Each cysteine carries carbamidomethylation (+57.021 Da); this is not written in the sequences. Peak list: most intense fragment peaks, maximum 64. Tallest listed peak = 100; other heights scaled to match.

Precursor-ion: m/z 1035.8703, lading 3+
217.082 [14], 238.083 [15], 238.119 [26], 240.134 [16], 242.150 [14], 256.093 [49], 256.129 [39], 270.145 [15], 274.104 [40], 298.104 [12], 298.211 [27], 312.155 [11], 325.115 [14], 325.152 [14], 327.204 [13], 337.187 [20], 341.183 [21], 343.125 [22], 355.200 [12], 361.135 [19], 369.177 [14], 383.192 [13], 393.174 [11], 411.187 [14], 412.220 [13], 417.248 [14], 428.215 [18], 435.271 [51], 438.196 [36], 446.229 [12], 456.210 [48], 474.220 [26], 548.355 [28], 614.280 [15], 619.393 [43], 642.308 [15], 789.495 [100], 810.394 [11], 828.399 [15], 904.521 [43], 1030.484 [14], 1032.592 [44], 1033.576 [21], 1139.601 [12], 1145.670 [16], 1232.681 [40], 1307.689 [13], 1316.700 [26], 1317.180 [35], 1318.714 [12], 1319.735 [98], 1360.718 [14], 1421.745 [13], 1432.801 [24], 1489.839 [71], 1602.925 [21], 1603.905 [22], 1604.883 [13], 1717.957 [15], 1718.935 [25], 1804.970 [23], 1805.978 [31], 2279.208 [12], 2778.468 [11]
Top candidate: EGSLSPASVGSDTLSDLGISSLQDGLALHIR(+10)
Estimated probability: 0.99
Other possibilities: n/a
Mass error: +0.8 ppm
Explained intensity: 67%
Bond coverage: 18 of 30
Organism: Homo sapiens
Precursor neutral mass: 3104.589 Da
Identified fragments:
internal DT: 217.08
internal SPA-H2O: 238.12
internal LQ: 242.15
b3-H2O: 256.09
internal SPA: 256.13
b3: 274.10
y2: 298.21
internal PASV: 355.20
internal GSDT: 361.14
b4-H2O: 369.18
internal PASVG: 412.22
y3: 435.27
a5: 446.23
b5-H2O: 456.21
b5: 474.22
y4: 548.36
y5: 619.39
b7: 642.31
y7: 789.50
b9-H2O: 810.39
b9: 828.40
y8: 904.52
y9: 1032.59
y22²⁺: 1139.60
y10: 1145.67
y26-H2O²⁺: 1307.69
y26²⁺: 1316.70
y12: 1319.74
y13: 1432.80
y14: 1489.84
y15: 1602.93
y16: 1717.96
y17: 1804.97
y17 isotope: 1805.98

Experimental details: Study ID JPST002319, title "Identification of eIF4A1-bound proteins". Sample source (organism): Homo sapiens. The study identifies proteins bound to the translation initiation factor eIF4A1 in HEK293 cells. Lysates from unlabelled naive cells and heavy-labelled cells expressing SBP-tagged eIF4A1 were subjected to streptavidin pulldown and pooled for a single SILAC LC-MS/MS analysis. The sample: strain: HEK293; material: cells; extract: streptavidin pulldown; silac mix: light naive cells vs heavy SBP-tagged eIF4A1-expressing cells. The digesting enzyme was trypsin. Instrument for these spectra: Q Exactive.